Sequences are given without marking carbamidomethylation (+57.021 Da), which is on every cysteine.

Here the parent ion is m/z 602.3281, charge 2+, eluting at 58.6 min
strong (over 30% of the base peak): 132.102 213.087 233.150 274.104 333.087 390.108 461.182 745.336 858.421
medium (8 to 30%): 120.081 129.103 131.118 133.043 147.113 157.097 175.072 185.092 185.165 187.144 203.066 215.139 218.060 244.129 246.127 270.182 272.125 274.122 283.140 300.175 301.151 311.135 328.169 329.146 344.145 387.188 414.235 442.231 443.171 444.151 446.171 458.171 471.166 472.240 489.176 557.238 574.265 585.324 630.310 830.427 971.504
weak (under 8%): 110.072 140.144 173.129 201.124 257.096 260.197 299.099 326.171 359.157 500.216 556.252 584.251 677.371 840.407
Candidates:
1. SDALKDDIITL | 99%
PTMs: none
Monoisotopic mass: 1202.6394 Da
Share of listed intensity explained: 35%
Residues whose order the peaks leave open: S1-D2, K5-D6
What each peak is:
  132.102 y1 +L
  233.150 y2 +T
  203.066 b2 +SD
  274.104 b3 +A
  387.188 b4 +L
  630.310 b6 +KD
  745.336 b7 +D
  858.421 b8 +I
  971.504 b9 +I
  215.139 y2-H2O
  840.407 b8-H2O
  175.072 a2
  830.427 a8
  344.145 internal DDI
  359.157 internal KDD
  472.240 internal LKDD

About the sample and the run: The sample derives from Actinia fragacea. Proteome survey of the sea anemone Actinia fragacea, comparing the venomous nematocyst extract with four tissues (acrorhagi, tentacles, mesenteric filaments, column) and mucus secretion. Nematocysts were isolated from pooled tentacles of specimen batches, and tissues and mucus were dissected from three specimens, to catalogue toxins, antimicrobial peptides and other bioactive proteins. enzyme=trypsin. Measured on Q Exactive HF (HCD).